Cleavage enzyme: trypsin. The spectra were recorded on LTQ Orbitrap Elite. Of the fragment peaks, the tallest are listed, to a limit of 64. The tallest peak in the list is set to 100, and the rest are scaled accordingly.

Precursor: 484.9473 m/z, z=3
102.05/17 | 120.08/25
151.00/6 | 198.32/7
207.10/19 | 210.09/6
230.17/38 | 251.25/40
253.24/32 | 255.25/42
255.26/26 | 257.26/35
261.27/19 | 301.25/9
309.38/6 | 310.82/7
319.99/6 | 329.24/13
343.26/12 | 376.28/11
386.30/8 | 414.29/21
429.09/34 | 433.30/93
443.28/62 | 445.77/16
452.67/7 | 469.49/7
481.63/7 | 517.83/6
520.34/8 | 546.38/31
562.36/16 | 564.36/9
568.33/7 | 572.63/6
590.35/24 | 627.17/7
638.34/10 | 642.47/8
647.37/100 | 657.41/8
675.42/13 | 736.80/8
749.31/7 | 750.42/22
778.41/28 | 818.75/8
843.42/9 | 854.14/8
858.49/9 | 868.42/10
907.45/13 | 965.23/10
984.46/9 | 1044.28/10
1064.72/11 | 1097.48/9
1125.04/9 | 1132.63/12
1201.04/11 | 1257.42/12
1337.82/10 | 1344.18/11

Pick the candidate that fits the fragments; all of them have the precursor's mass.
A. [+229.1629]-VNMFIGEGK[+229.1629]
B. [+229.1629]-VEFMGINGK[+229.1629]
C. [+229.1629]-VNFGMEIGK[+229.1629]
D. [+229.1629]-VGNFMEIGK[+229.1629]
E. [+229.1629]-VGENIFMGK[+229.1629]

(C)
The number of matched b and y ions is 4 for A, 3 for B, 10 for C, 8 for D and 3 for E.

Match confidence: very strong
Fragment annotation:
  376.28 y1
  433.30 y2
  546.38 y3
  675.42 y4
  329.24 b1
  443.28 b2
  590.35 b3
  647.37 b4
  778.41 b5
  907.45 b6
  657.41 y4-H2O
  301.25 a1
  562.36 a3
  750.42 a5
  102.05 imm(E)
  120.08 imm(F)
  230.17 whole tag